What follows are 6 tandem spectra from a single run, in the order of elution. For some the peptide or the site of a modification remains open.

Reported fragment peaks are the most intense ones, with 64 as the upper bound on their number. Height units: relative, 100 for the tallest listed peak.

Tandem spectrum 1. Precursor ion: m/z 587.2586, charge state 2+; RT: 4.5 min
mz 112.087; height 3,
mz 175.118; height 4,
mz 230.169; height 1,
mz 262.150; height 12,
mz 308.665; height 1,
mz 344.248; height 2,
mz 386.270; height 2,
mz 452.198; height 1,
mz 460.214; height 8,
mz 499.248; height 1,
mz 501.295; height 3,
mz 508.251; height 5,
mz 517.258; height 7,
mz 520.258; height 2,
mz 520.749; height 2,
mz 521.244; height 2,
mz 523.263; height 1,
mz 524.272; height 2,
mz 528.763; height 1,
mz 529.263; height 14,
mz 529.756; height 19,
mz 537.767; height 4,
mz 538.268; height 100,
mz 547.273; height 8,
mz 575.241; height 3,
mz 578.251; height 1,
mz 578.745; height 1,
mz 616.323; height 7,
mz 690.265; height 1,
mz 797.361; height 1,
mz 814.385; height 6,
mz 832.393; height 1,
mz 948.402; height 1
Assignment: (+229.16)-RDDS(+79.97)ESR (0.85); or (+229.16)-RDDSES(+79.97)R (0.15)
Molecular formula: C39[13C]4H74N14[15N]O21P
Calculated mass: 1172.5026 Da
Precursor mass error: +0.1 ppm
Protein: M-phase phosphoprotein 8 (mphosph8, B0S768)
Position in protein: 584-590
Order taken from the database: S4-E5
Annotation (best match):
mz 112.087; height 3; ion imm(R-NH3),
mz 175.118; height 4; ion y1,
mz 230.169; height 1; ion intact tag,
mz 262.150; height 12; ion y2,
mz 308.665; height 1; ion ?,
mz 344.248; height 2; ion ?,
mz 386.270; height 2; ion b1,
mz 452.198; height 1; ion ?,
mz 460.214; height 8; ion y4-H3PO4,
mz 499.248; height 1; ion ?,
mz 501.295; height 3; ion b2,
mz 508.251; height 5; ion ?,
mz 517.258; height 7; ion ?,
mz 520.258; height 2; ion ?,
mz 520.749; height 2; ion ?,
mz 521.244; height 2; ion ?,
mz 523.263; height 1; ion ?,
mz 524.272; height 2; ion ?,
mz 528.763; height 1; ion ?,
mz 529.263; height 14; ion ?,
mz 529.756; height 19; ion ?,
mz 537.767; height 4; ion ?,
mz 538.268; height 100; ion precursor-H3PO4++,
mz 547.273; height 8; ion ?,
mz 575.241; height 3; ion y5-H3PO4,
mz 578.251; height 1; ion precursor-H2O++,
mz 578.745; height 1; ion precursor-NH3++,
mz 616.323; height 7; ion b3,
mz 690.265; height 1; ion y6-H3PO4,
mz 797.361; height 1; ion ?,
mz 814.385; height 6; ion b5-H3PO4,
mz 832.393; height 1; ion ?,
mz 948.402; height 1; ion ?

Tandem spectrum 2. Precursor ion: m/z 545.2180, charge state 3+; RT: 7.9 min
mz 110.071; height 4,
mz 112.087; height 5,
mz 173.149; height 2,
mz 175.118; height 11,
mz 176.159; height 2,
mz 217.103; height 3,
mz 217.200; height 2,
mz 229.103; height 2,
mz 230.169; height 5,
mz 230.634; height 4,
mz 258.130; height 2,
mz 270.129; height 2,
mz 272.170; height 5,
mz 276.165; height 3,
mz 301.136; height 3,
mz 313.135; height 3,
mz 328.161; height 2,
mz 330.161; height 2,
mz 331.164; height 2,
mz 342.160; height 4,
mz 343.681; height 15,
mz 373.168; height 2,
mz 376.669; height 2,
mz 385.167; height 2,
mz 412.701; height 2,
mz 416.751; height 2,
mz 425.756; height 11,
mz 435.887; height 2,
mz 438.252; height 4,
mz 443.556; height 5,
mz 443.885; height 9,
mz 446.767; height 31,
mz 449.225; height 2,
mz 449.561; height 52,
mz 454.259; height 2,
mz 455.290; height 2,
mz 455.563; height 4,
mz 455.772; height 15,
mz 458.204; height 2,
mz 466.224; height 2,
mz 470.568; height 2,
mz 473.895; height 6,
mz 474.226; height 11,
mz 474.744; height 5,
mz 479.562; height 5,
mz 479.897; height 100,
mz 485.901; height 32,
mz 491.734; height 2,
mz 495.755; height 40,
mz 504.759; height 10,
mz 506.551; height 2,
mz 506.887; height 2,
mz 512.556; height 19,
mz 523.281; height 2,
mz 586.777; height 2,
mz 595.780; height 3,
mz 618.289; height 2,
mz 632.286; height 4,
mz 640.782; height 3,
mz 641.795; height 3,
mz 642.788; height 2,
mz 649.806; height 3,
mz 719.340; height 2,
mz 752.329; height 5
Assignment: (+229.16)-SHS(+79.97)C(+57.02)S(+79.97)PERER (0.65); or (+229.16)-S(+79.97)HSC(+57.02)S(+79.97)PERER (0.25)
Protein: Bromodomain and PHD finger-containing protein 3 (brpf3b, F6P390)
Position in protein: 1004-1013
Annotation (best match):
mz 110.071; height 4; ion imm(H),
mz 112.087; height 5; ion imm(R-NH3),
mz 173.149; height 2; ion ?,
mz 175.118; height 11; ion y1,
mz 176.159; height 2; ion ?,
mz 217.103; height 3; ion ?,
mz 217.200; height 2; ion ?,
mz 229.103; height 2; ion ?,
mz 230.169; height 5; ion intact tag,
mz 230.634; height 4; ion y3++,
mz 258.130; height 2; ion ?,
mz 270.129; height 2; ion ?,
mz 272.170; height 5; ion ?,
mz 276.165; height 3; ion ?,
mz 301.136; height 3; ion ?,
mz 313.135; height 3; ion ?,
mz 328.161; height 2; ion ?,
mz 330.161; height 2; ion ?,
mz 331.164; height 2; ion ?,
mz 342.160; height 4; ion b4-H3PO4++,
mz 343.681; height 15; ion y5++,
mz 373.168; height 2; ion ?,
mz 376.669; height 2; ion ?,
mz 385.167; height 2; ion ?,
mz 412.701; height 2; ion ?,
mz 416.751; height 2; ion ?,
mz 425.756; height 11; ion ?,
mz 435.887; height 2; ion ?,
mz 438.252; height 4; ion ?,
mz 443.556; height 5; ion ?,
mz 443.885; height 9; ion ?,
mz 446.767; height 31; ion ?,
mz 449.225; height 2; ion ?,
mz 449.561; height 52; ion ?,
mz 454.259; height 2; ion b2,
mz 455.290; height 2; ion ?,
mz 455.563; height 4; ion ?,
mz 455.772; height 15; ion ?,
mz 458.204; height 2; ion y7-H3PO4++,
mz 466.224; height 2; ion ?,
mz 470.568; height 2; ion ?,
mz 473.895; height 6; ion ?,
mz 474.226; height 11; ion ?,
mz 474.744; height 5; ion ?,
mz 479.562; height 5; ion ?,
mz 479.897; height 100; ion ?,
mz 485.901; height 32; ion ?,
mz 491.734; height 2; ion ?,
mz 495.755; height 40; ion ?,
mz 504.759; height 10; ion ?,
mz 506.551; height 2; ion ?,
mz 506.887; height 2; ion ?,
mz 512.556; height 19; ion precursor-H3PO4+++,
mz 523.281; height 2; ion b3-H3PO4,
mz 586.777; height 2; ion ?,
mz 595.780; height 3; ion ?,
mz 618.289; height 2; ion ?,
mz 632.286; height 4; ion ?,
mz 640.782; height 3; ion ?,
mz 641.795; height 3; ion ?,
mz 642.788; height 2; ion ?,
mz 649.806; height 3; ion ?,
mz 719.340; height 2; ion ?,
mz 752.329; height 5; ion ?

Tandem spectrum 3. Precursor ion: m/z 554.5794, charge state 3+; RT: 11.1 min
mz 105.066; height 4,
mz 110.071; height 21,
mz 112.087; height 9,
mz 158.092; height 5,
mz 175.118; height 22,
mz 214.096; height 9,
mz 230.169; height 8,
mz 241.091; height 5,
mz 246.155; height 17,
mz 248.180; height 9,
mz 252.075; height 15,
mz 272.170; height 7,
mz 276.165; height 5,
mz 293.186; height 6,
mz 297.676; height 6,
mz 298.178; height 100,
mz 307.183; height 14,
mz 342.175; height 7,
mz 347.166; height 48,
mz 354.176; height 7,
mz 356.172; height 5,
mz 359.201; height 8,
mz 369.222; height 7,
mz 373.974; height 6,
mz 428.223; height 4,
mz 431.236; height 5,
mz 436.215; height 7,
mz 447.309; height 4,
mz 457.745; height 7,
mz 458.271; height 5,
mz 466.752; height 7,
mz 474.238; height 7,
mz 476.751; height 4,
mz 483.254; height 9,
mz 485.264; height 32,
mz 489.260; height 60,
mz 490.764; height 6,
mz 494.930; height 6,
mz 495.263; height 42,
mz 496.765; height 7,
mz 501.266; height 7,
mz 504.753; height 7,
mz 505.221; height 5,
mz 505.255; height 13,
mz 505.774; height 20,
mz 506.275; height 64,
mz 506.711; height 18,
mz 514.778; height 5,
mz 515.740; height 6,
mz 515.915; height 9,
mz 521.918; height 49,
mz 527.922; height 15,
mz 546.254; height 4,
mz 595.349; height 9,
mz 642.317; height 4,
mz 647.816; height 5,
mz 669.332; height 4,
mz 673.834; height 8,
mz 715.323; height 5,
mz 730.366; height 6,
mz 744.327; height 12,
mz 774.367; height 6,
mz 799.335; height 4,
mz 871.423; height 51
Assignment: (+229.16)-S(+79.97)RGT(+79.97)PGEQTPSR (0.90)
Molecular formula: C58[13C]4H107N20[15N]O28P2
Calculated mass: 1660.7174 Da
Precursor mass error: -0.6 ppm
Protein: Enhancer of mRNA-decapping protein 3 (edc3, Q502M5)
Position in protein: 231-242
Order taken from the database: S1-T4, G6-T9, P10-S11
Annotation:
mz 105.066; height 4; ion ?,
mz 110.071; height 21; ion ?,
mz 112.087; height 9; ion imm(R-NH3),
mz 158.092; height 5; ion y1-NH3,
mz 175.118; height 22; ion y1,
mz 214.096; height 9; ion ?,
mz 230.169; height 8; ion intact tag,
mz 241.091; height 5; ion ?,
mz 246.155; height 17; ion ?,
mz 248.180; height 9; ion ?,
mz 252.075; height 15; ion ?,
mz 272.170; height 7; ion ?,
mz 276.165; height 5; ion ?,
mz 293.186; height 6; ion ?,
mz 297.676; height 6; ion ?,
mz 298.178; height 100; ion ?,
mz 307.183; height 14; ion ?,
mz 342.175; height 7; ion y3-NH3,
mz 347.166; height 48; ion b4-H3PO4++,
mz 354.176; height 7; ion ?,
mz 356.172; height 5; ion ?,
mz 359.201; height 8; ion y3,
mz 369.222; height 7; ion ?,
mz 373.974; height 6; ion ?,
mz 428.223; height 4; ion ?,
mz 431.236; height 5; ion ?,
mz 436.215; height 7; ion y8++,
mz 447.309; height 4; ion ?,
mz 457.745; height 7; ion ?,
mz 458.271; height 5; ion ?,
mz 466.752; height 7; ion ?,
mz 474.238; height 7; ion ?,
mz 476.751; height 4; ion ?,
mz 483.254; height 9; ion ?,
mz 485.264; height 32; ion ?,
mz 489.260; height 60; ion ?,
mz 490.764; height 6; ion ?,
mz 494.930; height 6; ion ?,
mz 495.263; height 42; ion ?,
mz 496.765; height 7; ion ?,
mz 501.266; height 7; ion ?,
mz 504.753; height 7; ion ?,
mz 505.221; height 5; ion ?,
mz 505.255; height 13; ion ?,
mz 505.774; height 20; ion ?,
mz 506.275; height 64; ion ?,
mz 506.711; height 18; ion ?,
mz 514.778; height 5; ion ?,
mz 515.740; height 6; ion ?,
mz 515.915; height 9; ion ?,
mz 521.918; height 49; ion precursor-H3PO4+++,
mz 527.922; height 15; ion ?,
mz 546.254; height 4; ion ?,
mz 595.349; height 9; ion ?,
mz 642.317; height 4; ion ?,
mz 647.816; height 5; ion ?,
mz 669.332; height 4; ion ?,
mz 673.834; height 8; ion ?,
mz 715.323; height 5; ion ?,
mz 730.366; height 6; ion ?,
mz 744.327; height 12; ion ?,
mz 774.367; height 6; ion y7,
mz 799.335; height 4; ion ?,
mz 871.423; height 51; ion y8

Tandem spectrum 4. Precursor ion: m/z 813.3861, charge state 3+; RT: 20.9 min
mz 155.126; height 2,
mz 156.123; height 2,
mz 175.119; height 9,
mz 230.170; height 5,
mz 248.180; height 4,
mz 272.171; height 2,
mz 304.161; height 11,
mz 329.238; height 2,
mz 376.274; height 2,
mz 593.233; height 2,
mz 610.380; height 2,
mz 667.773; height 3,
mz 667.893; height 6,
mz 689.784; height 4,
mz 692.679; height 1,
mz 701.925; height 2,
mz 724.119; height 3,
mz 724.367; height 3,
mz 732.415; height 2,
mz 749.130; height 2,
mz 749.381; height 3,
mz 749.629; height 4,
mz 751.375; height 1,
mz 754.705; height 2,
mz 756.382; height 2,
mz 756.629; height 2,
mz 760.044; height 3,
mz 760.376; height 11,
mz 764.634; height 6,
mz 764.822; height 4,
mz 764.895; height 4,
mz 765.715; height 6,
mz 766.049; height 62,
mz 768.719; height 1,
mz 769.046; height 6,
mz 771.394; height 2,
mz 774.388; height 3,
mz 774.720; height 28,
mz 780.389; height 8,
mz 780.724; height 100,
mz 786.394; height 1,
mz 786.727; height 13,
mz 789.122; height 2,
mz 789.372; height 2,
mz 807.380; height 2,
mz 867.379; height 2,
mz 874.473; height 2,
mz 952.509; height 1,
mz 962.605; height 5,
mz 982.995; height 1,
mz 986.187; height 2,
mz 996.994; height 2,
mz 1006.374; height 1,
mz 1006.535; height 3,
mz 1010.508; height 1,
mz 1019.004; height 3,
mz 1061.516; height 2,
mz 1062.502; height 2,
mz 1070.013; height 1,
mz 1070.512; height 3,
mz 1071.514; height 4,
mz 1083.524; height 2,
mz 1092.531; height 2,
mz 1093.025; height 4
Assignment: (+229.16)-VFK(+229.16)ETRDENTS(+79.97)C(+57.02)EER (0.80); or (+229.16)-VFK(+229.16)ETRDENT(+79.97)SC(+57.02)EER (0.20)
Protein: Vitellogenin 3, phosvitinless (vtg3, F1QQQ3)
Position in protein: 1038-1052
Annotation (best match):
mz 155.126; height 2; ion ?,
mz 156.123; height 2; ion ?,
mz 175.119; height 9; ion y1,
mz 230.170; height 5; ion intact tag,
mz 248.180; height 4; ion ?,
mz 272.171; height 2; ion ?,
mz 304.161; height 11; ion y2,
mz 329.238; height 2; ion b1,
mz 376.274; height 2; ion ?,
mz 593.233; height 2; ion y4,
mz 610.380; height 2; ion b6++,
mz 667.773; height 3; ion ?,
mz 667.893; height 6; ion b7++,
mz 689.784; height 4; ion y11-H3PO4++,
mz 692.679; height 1; ion ?,
mz 701.925; height 2; ion ?,
mz 724.119; height 3; ion ?,
mz 724.367; height 3; ion ?,
mz 732.415; height 2; ion b8++,
mz 749.130; height 2; ion ?,
mz 749.381; height 3; ion ?,
mz 749.629; height 4; ion ?,
mz 751.375; height 1; ion ?,
mz 754.705; height 2; ion ?,
mz 756.382; height 2; ion ?,
mz 756.629; height 2; ion ?,
mz 760.044; height 3; ion ?,
mz 760.376; height 11; ion ?,
mz 764.634; height 6; ion ?,
mz 764.822; height 4; ion ?,
mz 764.895; height 4; ion ?,
mz 765.715; height 6; ion ?,
mz 766.049; height 62; ion ?,
mz 768.719; height 1; ion ?,
mz 769.046; height 6; ion ?,
mz 771.394; height 2; ion ?,
mz 774.388; height 3; ion ?,
mz 774.720; height 28; ion ?,
mz 780.389; height 8; ion ?,
mz 780.724; height 100; ion precursor-H3PO4+++,
mz 786.394; height 1; ion ?,
mz 786.727; height 13; ion ?,
mz 789.122; height 2; ion ?,
mz 789.372; height 2; ion ?,
mz 807.380; height 2; ion precursor-H2O+++,
mz 867.379; height 2; ion ?,
mz 874.473; height 2; ion b11-H3PO4++,
mz 952.509; height 1; ion ?,
mz 962.605; height 5; ion b4,
mz 982.995; height 1; ion ?,
mz 986.187; height 2; ion ?,
mz 996.994; height 2; ion ?,
mz 1006.374; height 1; ion ?,
mz 1006.535; height 3; ion ?,
mz 1010.508; height 1; ion ?,
mz 1019.004; height 3; ion b13-H3PO4++,
mz 1061.516; height 2; ion ?,
mz 1062.502; height 2; ion ?,
mz 1070.013; height 1; ion ?,
mz 1070.512; height 3; ion ?,
mz 1071.514; height 4; ion ?,
mz 1083.524; height 2; ion b14-H3PO4++,
mz 1092.531; height 2; ion ?,
mz 1093.025; height 4; ion ?

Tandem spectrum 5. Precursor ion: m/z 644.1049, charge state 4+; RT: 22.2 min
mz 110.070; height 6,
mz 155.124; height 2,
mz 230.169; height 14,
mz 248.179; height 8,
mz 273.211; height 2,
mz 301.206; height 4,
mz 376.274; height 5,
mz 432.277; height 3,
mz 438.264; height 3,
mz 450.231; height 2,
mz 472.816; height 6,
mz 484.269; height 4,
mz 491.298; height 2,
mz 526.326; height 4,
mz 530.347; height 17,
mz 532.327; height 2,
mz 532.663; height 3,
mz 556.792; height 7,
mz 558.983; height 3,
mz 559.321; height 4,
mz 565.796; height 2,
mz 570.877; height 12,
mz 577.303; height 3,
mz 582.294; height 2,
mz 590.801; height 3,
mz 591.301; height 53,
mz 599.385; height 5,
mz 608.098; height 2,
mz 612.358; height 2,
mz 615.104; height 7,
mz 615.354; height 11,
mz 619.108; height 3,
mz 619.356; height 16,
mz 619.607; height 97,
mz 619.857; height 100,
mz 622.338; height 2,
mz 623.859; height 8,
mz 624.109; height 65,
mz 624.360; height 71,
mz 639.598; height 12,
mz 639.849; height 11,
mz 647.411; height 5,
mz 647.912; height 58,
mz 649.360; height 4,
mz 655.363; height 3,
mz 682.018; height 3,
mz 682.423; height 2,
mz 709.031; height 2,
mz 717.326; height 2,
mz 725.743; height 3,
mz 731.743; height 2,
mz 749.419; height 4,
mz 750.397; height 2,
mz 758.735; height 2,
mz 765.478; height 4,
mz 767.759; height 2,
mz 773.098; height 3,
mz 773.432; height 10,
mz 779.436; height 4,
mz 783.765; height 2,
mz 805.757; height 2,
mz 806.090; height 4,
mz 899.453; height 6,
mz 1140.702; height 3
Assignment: (+229.16)-AHGFQEGRS(+79.97)PGPVGK(+229.16)PGK(+229.16) (0.99)
Molecular formula: C103[13C]12H185N29[15N]3O32P
Calculated mass: 2572.3884 Da
Precursor mass error: +0.8 ppm
Protein: Interferon regulatory factor 2-binding protein 2-B (irf2bp2b, Q7T2G1)
Position in protein: 60-77
Order taken from the database: G3-E6, G7-R8, P12-V13, G14-K15, P16-G17
Annotation:
mz 110.070; height 6; ion imm(H),
mz 155.124; height 2; ion ?,
mz 230.169; height 14; ion intact tag,
mz 248.179; height 8; ion ?,
mz 273.211; height 2; ion a1,
mz 301.206; height 4; ion b1,
mz 376.274; height 5; ion y1,
mz 432.277; height 3; ion y9+++,
mz 438.264; height 3; ion b2,
mz 450.231; height 2; ion b6++,
mz 472.816; height 6; ion y5++,
mz 484.269; height 4; ion ?,
mz 491.298; height 2; ion ?,
mz 526.326; height 4; ion ?,
mz 530.347; height 17; ion y3,
mz 532.327; height 2; ion ?,
mz 532.663; height 3; ion ?,
mz 556.792; height 7; ion b8++,
mz 558.983; height 3; ion y12+++,
mz 559.321; height 4; ion y12+++ isotope,
mz 565.796; height 2; ion ?,
mz 570.877; height 12; ion y7++,
mz 577.303; height 3; ion ?,
mz 582.294; height 2; ion ?,
mz 590.801; height 3; ion ?,
mz 591.301; height 53; ion b9-H3PO4++,
mz 599.385; height 5; ion y8++,
mz 608.098; height 2; ion ?,
mz 612.358; height 2; ion ?,
mz 615.104; height 7; ion ?,
mz 615.354; height 11; ion ?,
mz 619.108; height 3; ion ?,
mz 619.356; height 16; ion ?,
mz 619.607; height 97; ion precursor-H3PO4++++,
mz 619.857; height 100; ion precursor-H3PO4++++ isotope,
mz 622.338; height 2; ion ?,
mz 623.859; height 8; ion ?,
mz 624.109; height 65; ion ?,
mz 624.360; height 71; ion ?,
mz 639.598; height 12; ion precursor-H2O++++,
mz 639.849; height 11; ion precursor-NH3++++,
mz 647.411; height 5; ion ?,
mz 647.912; height 58; ion y9++,
mz 649.360; height 4; ion ?,
mz 655.363; height 3; ion ?,
mz 682.018; height 3; ion b15+++,
mz 682.423; height 2; ion y10-H3PO4++,
mz 709.031; height 2; ion ?,
mz 717.326; height 2; ion b11++,
mz 725.743; height 3; ion ?,
mz 731.743; height 2; ion ?,
mz 749.419; height 4; ion ?,
mz 750.397; height 2; ion ?,
mz 758.735; height 2; ion ?,
mz 765.478; height 4; ion internal-PGPVGK(+229.16),
mz 767.759; height 2; ion ?,
mz 773.098; height 3; ion ?,
mz 773.432; height 10; ion ?,
mz 779.436; height 4; ion ?,
mz 783.765; height 2; ion ?,
mz 805.757; height 2; ion ?,
mz 806.090; height 4; ion ?,
mz 899.453; height 6; ion b6,
mz 1140.702; height 3; ion ?

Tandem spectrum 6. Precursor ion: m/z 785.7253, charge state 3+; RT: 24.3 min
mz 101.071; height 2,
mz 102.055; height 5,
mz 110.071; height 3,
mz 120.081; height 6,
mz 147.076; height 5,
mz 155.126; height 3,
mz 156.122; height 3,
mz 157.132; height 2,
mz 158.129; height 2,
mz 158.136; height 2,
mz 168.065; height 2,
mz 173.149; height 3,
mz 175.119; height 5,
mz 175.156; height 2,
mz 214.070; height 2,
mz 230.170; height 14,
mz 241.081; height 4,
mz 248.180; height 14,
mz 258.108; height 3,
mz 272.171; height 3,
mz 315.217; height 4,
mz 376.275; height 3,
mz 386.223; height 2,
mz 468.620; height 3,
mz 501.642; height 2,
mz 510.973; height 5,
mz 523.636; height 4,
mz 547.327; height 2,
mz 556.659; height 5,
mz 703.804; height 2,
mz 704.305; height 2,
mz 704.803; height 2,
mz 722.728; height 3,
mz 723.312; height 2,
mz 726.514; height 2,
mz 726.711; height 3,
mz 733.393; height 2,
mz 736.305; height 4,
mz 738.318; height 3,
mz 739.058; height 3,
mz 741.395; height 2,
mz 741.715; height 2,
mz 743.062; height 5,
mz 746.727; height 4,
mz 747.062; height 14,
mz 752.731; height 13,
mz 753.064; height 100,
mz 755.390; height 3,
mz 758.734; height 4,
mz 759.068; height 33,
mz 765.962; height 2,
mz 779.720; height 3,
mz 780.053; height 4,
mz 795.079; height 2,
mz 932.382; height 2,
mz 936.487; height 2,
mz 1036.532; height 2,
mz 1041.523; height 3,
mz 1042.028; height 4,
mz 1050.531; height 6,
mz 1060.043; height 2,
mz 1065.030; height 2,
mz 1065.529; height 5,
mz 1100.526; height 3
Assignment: (+229.16)-SS(+79.97)K(+229.16)C(+57.02)C(+57.02)C(+57.02)IYEK(+229.16)PR (0.55); or (+229.16)-S(+79.97)SK(+229.16)C(+57.02)C(+57.02)C(+57.02)IYEK(+229.16)PR (0.30); or (+229.16)-SSK(+229.16)C(+57.02)C(+57.02)C(+57.02)IY(+79.97)EK(+229.16)PR (0.05)
Protein: E3 ubiquitin-protein ligase PPP1R11 (ppp1r11, Q568K2)
Position in protein: 60-71
Annotation (best match):
mz 101.071; height 2; ion ?,
mz 102.055; height 5; ion imm(E),
mz 110.071; height 3; ion ?,
mz 120.081; height 6; ion ?,
mz 147.076; height 5; ion ?,
mz 155.126; height 3; ion ?,
mz 156.122; height 3; ion ?,
mz 157.132; height 2; ion ?,
mz 158.129; height 2; ion ?,
mz 158.136; height 2; ion ?,
mz 168.065; height 2; ion ?,
mz 173.149; height 3; ion ?,
mz 175.119; height 5; ion y1,
mz 175.156; height 2; ion ?,
mz 214.070; height 2; ion ?,
mz 230.170; height 14; ion intact tag,
mz 241.081; height 4; ion ?,
mz 248.180; height 14; ion ?,
mz 258.108; height 3; ion ?,
mz 272.171; height 3; ion y2,
mz 315.217; height 4; ion y3++,
mz 376.275; height 3; ion ?,
mz 386.223; height 2; ion b2-H3PO4,
mz 468.620; height 3; ion ?,
mz 501.642; height 2; ion ?,
mz 510.973; height 5; ion ?,
mz 523.636; height 4; ion ?,
mz 547.327; height 2; ion ?,
mz 556.659; height 5; ion ?,
mz 703.804; height 2; ion ?,
mz 704.305; height 2; ion ?,
mz 704.803; height 2; ion ?,
mz 722.728; height 3; ion ?,
mz 723.312; height 2; ion ?,
mz 726.514; height 2; ion ?,
mz 726.711; height 3; ion ?,
mz 733.393; height 2; ion ?,
mz 736.305; height 4; ion ?,
mz 738.318; height 3; ion ?,
mz 739.058; height 3; ion ?,
mz 741.395; height 2; ion ?,
mz 741.715; height 2; ion ?,
mz 743.062; height 5; ion ?,
mz 746.727; height 4; ion ?,
mz 747.062; height 14; ion ?,
mz 752.731; height 13; ion ?,
mz 753.064; height 100; ion precursor-H3PO4+++,
mz 755.390; height 3; ion ?,
mz 758.734; height 4; ion ?,
mz 759.068; height 33; ion ?,
mz 765.962; height 2; ion ?,
mz 779.720; height 3; ion precursor-H2O+++,
mz 780.053; height 4; ion precursor-NH3+++,
mz 795.079; height 2; ion ?,
mz 932.382; height 2; ion ?,
mz 936.487; height 2; ion y10++,
mz 1036.532; height 2; ion ?,
mz 1041.523; height 3; ion ?,
mz 1042.028; height 4; ion b11-H3PO4++,
mz 1050.531; height 6; ion ?,
mz 1060.043; height 2; ion ?,
mz 1065.030; height 2; ion ?,
mz 1065.529; height 5; ion ?,
mz 1100.526; height 3; ion ?

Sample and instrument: Taxon: Danio rerio. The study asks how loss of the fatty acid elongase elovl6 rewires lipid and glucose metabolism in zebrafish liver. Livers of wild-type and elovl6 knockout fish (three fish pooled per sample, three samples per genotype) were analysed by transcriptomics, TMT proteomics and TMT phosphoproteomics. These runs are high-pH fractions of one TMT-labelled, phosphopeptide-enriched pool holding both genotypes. Experimental condition: material: liver; extract: IMAC phosphopeptide enrichment; tmt mix: wild type and elovl6 knockout livers. Protease used: trypsin. Data were collected with HCD fragmentation on Q Exactive Plus.